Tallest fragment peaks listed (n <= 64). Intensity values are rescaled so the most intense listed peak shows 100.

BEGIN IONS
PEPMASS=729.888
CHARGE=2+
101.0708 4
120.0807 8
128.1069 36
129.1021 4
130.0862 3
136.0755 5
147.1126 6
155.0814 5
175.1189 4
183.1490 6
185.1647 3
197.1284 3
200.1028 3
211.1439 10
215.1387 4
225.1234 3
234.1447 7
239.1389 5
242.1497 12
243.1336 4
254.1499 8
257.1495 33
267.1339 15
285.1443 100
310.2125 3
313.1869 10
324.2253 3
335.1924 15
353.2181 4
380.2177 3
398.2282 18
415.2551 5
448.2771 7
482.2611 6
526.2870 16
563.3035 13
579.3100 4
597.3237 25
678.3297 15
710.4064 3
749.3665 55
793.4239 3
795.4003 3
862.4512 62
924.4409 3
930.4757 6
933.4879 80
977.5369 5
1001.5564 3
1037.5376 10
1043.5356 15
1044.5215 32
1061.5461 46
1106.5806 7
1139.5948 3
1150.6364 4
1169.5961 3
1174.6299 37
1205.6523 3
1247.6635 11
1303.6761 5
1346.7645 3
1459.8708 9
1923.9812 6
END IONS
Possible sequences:
#1 (ac)-LEIQAIADDITSK	moderate
Measured neutral mass: 1457.761 Da
Annotated peaks: 147.1126 -> y1, 234.1447 -> y2, 335.1924 -> y3, 448.2771 -> y4, 563.3035 -> y5, 678.3297 -> y6, 749.3665 -> y7, 862.4512 -> y8, 933.4879 -> y9, 1061.5461 -> y10, 1174.6299 -> y11, 1303.6761 -> y12, 285.1443 -> b2, 398.2282 -> b3, 526.2870 -> b4, 597.3237 -> b5, 710.4064 -> b6, 129.1021 -> y1-H2O, 130.0862 -> y1-NH3, 1043.5356 -> y10-H2O, 1044.5215 -> y10-NH3, 267.1339 -> b2-H2O, 380.2177 -> b3-H2O, 579.3100 -> b5-H2O, 1106.5806 -> b10-H2O, 128.1069 -> a1, 257.1495 -> a2, 197.1284 -> internal-IT-H2O, 200.1028 -> internal-QA, 215.1387 -> internal-IT, 225.1234 -> internal-EI-H2O, 242.1497 -> internal-IQ, 243.1336 -> internal-EI, 313.1869 -> internal-IQA, 101.0708 -> imm. Q

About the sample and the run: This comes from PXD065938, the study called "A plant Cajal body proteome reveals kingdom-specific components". Sample source (organism): Nicotiana benthamiana. Sample details: material: leaf nuclear fractions and isolated Cajal bodies; extract: fluorescence-activated sorted nuclei and particles, crosslink reversed; method: label-free, Orbitrap Exploris 480, top20 HCD; pooled peak list. The digesting enzyme was trypsin. The peak lists were processed by MaxQuant, which moves fragments of known charge to their 1+ m/z.